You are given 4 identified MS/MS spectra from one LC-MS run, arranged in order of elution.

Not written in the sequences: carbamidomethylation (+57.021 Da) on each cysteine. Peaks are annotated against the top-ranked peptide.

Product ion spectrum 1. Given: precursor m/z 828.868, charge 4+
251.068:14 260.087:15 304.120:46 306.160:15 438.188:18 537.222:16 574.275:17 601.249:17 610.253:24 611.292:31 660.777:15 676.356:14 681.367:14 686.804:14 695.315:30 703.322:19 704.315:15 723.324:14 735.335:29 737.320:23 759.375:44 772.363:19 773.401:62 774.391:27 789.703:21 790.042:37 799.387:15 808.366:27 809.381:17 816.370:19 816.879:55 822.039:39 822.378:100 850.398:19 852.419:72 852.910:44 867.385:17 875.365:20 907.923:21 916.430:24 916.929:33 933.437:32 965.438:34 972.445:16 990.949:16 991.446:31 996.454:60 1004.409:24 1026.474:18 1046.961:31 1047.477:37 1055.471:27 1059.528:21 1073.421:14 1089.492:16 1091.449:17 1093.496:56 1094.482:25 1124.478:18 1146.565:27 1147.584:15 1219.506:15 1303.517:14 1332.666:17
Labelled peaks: 676.356 -> y5, 773.401 -> y6 +P, 1332.666 -> y11, 759.375 -> y13 2+ +GQ, 816.879 -> y14 2+ +D, 852.419 -> y15 2+ +A, 916.430 -> y16 2+ +Q, 611.292 -> y16 3+, 996.454 -> y17 2+ +C, 1046.961 -> y18 2+ +T, 574.275 -> b5, 703.322 -> b6 +E, 875.365 -> b8 +GD, 438.188 -> b8 2+, 1004.409 -> b9 +E, 1091.449 -> b10 +S, 1219.506 -> b11 +Q, 610.253 -> b11 2+, 660.777 -> b12 2+ +T, 808.366 -> y14-NH3 2+, 907.923 -> y16-NH3 2+, 1073.421 -> b10-H2O, 537.222 -> b10-H2O 2+, 601.249 -> b11-H2O 2+, 1303.517 -> b12-NH3, 916.929 -> y16 2+ isotope
Proposed sequence: ADHHLEGDESQTCQADGQWSGTKPVCLER at M+1
Confidence: 0.95

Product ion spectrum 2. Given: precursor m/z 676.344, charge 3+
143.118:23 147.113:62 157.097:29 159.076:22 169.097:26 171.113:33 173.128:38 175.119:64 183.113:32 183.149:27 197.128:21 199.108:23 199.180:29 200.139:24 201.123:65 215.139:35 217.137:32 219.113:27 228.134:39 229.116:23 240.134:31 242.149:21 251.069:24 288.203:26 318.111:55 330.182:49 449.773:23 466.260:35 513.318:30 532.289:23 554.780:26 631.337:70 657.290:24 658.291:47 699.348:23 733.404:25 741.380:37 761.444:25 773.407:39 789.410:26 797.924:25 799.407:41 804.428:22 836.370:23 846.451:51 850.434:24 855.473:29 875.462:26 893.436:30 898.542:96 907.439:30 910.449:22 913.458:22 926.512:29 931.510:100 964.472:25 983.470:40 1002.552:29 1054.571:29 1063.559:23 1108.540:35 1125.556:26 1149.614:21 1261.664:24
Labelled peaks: 175.119 -> y1 +R, 288.203 -> y2 +L, 855.473 -> y7, 926.512 -> y8 +A, 1063.559 -> y9 +H, 532.289 -> y9 2+, 1261.664 -> y11 +PT, 631.337 -> y11 2+, 741.380 -> y13 2+ +GY, 797.924 -> y14 2+ +L, 318.111 -> b3 +MAD, 789.410 -> y14-NH3 2+
Proposed sequence: MADLLGYPTHASHITELR at M+2
Confidence: 0.99

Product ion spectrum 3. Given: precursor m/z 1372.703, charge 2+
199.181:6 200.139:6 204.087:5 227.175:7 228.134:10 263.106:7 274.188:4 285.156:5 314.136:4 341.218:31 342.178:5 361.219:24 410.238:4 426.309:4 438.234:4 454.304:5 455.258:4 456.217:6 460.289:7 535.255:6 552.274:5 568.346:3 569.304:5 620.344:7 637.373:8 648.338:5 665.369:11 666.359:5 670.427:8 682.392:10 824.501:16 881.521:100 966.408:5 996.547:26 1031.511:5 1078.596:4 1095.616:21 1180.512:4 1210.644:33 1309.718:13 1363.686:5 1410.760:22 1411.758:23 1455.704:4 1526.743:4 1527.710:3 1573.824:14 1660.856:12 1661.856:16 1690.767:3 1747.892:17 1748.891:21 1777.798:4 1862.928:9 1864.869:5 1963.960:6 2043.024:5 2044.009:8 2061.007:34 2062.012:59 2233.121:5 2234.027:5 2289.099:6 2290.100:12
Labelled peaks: 274.188 -> y2 +VR, 361.219 -> y3 +S, 460.289 -> y4 +V, 670.427 -> y6 +PL, 824.501 -> y8 +PG, 881.521 -> y9 +G, 996.547 -> y10 +D, 1095.616 -> y11 +V, 1210.644 -> y12 +D, 1309.718 -> y13 +V, 1410.760 -> y14 +T, 1573.824 -> y15 +Y, 1660.856 -> y16 +S, 1747.892 -> y17 +S, 1862.928 -> y18 +D, 1963.960 -> y19 +T, 2061.007 -> y20 +P, 2289.099 -> y23 +GGN, 227.175 -> b2 +LI, 341.218 -> b3 +N, 454.304 -> b4 +L, 568.346 -> b6 +GG, 682.392 -> b7 +N, 1078.596 -> y11-NH3, 665.369 -> b7-NH3, 199.181 -> a2, 426.309 -> a4, 200.139 -> int. IN-CO, 228.134 -> int. IN, 285.156 -> int. NLG, 314.136 -> int. PTD, 342.178 -> int. NLGG, 1411.758 -> y14 isotope, 1661.856 -> y16 isotope, 1748.891 -> y17 isotope, 2062.012 -> y20 isotope, 2290.100 -> y23 isotope
Proposed sequence: LINLGGNPTDSSYTVDVDGPGPLVSVR at M+2
Confidence: 0.99

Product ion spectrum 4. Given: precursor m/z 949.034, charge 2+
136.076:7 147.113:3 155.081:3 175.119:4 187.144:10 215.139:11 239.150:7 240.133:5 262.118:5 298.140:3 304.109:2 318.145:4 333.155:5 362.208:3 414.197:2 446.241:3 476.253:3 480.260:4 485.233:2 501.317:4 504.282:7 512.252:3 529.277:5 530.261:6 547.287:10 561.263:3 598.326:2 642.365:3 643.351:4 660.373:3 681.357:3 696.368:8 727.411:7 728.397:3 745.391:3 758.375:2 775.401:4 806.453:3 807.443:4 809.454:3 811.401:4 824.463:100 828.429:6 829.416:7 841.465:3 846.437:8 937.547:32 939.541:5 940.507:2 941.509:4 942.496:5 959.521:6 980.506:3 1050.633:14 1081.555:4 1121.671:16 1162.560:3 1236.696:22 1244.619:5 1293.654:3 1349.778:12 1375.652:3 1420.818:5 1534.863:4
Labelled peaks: 147.113 -> y1 +K, 501.317 -> y4 +RPT, 727.411 -> y6 +PE, 824.463 -> y7 +P, 937.547 -> y8 +L, 1050.633 -> y9 +I, 1121.671 -> y10 +A, 1236.696 -> y11 +D, 1349.778 -> y12 +L, 1420.818 -> y13 +A, 1534.863 -> y14 +N, 841.465 -> y15 2+ +F, 215.139 -> b2 +TL, 362.208 -> b3 +F, 476.253 -> b4 +N, 547.287 -> b5 +A, 660.373 -> b6 +L, 775.401 -> b7 +D, 846.437 -> b8 +A, 959.521 -> b9 +I, 806.453 -> y7-H2O, 807.443 -> y7-NH3, 529.277 -> b5-H2O, 530.261 -> b5-NH3, 642.365 -> b6-H2O, 643.351 -> b6-NH3, 758.375 -> b7-NH3, 828.429 -> b8-H2O, 829.416 -> b8-NH3, 941.509 -> b9-H2O, 942.496 -> b9-NH3, 187.144 -> a2, 262.118 -> int. FN, 333.155 -> int. FNA, 414.197 -> int. NALD, 446.241 -> int. LFNA, 480.260 -> int. PPER
Proposed sequence: TLFNALDAILPPERPTK at M+1
Confidence: 0.99

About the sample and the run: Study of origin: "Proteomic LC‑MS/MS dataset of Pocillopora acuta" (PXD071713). The origin of the sample is Pocillopora acuta. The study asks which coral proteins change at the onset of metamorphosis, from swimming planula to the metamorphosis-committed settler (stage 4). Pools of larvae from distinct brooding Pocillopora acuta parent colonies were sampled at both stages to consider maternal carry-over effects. Pools of 10 larvae extracted with TFA and neutralised with Tris, reduced (TCEP), alkylated (chloroacetamide), trypsin-digested and C18-desalted. NanoLC on CSH C18 with a 45 min gradient, Q Exactive HF, positive ESI, Top20 DDA. Enzyme used for proteolysis: trypsin. How were the spectra acquired? On Q Exactive HF, using HCD.